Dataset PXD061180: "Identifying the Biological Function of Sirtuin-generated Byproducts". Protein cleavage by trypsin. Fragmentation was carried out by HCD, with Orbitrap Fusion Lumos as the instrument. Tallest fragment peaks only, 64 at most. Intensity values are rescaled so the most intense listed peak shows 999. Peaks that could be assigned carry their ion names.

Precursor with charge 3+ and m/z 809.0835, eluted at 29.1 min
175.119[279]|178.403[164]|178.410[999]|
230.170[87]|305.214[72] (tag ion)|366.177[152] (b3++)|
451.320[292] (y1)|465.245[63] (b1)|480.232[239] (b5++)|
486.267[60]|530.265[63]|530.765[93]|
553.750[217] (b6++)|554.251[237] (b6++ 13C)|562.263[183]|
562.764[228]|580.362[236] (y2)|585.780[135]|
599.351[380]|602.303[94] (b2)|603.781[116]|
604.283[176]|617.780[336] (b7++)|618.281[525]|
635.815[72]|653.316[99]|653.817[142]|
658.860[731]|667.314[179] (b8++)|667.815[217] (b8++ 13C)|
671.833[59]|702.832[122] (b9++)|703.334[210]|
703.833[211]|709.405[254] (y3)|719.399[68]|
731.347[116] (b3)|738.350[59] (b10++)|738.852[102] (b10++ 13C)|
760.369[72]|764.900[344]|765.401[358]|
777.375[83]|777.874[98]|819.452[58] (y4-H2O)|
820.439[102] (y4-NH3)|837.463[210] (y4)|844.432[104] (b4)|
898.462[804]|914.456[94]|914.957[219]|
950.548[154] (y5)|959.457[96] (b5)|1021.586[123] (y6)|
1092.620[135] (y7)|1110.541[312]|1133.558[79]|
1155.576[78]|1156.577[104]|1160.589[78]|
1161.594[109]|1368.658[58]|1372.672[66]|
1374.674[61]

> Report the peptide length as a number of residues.
It has 15 residues.

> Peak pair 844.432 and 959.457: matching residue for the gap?
The residue matching the gap of 115.025 is aspartate (D), residue mass 115.027.

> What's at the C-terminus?
Lysine (K).

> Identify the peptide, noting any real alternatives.
(tmtpro)-C(cam)HELDM(ox)QVAALQEEK(tmtpro) (99%)

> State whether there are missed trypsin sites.
Count: 0.

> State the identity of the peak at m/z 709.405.
The peak at m/z 709.405 belongs to y3, i.e. the last 3 residues (EEK), charge 1+.

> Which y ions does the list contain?
y1, y2, y3, y4, y5, y6 and y7.